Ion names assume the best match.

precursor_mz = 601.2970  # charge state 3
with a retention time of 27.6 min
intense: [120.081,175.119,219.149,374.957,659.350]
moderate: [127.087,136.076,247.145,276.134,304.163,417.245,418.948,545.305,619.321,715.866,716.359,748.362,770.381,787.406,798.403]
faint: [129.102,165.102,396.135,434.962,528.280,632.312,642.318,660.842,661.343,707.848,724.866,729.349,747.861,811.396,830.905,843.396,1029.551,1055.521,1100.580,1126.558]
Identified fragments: no assignments
Sequence: unknown
Observed mass: 1800.869 Da

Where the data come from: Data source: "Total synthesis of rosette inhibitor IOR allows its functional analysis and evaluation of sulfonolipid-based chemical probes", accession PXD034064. Protein digestion was performed with trypsin.